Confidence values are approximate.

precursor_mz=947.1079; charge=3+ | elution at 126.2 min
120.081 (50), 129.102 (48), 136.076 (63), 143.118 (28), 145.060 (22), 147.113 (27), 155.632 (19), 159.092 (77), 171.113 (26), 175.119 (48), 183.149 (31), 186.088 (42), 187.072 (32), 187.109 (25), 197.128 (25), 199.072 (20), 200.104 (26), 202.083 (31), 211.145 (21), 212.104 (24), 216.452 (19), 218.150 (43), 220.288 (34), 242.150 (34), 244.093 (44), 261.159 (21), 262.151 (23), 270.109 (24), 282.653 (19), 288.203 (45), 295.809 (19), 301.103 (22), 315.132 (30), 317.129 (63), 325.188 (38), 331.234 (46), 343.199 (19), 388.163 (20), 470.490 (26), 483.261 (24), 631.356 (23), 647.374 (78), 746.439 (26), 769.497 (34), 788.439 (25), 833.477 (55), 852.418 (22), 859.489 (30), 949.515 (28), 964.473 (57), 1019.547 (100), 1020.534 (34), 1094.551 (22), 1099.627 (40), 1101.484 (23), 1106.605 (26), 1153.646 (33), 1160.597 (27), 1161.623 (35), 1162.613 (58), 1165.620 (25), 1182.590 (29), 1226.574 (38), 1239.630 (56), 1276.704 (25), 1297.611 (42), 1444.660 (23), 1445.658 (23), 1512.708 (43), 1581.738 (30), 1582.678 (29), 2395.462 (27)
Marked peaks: [(317.129, "b3"), (964.473, "y9"), (120.081, "F immonium"), (175.119, "y1"), (1297.611, "y12"), (1226.574, "y11"), (1581.738, "y14"), (1445.658, "y13+i"), (262.151, "y2"), (1444.660, "y13"), (388.163, "b4")]
Suggested sequence: MGQAANELAQMIHFAFDSSNLTAESR
Estimated confidence: probable, 90%
Other candidates: -
Mods: none
Molecular formula: C120H187N35O41S2
Error: -1.6 ppm
Matched intensity: 17%

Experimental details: The sample was digested using trypsin. Acquired on Q Exactive with HCD.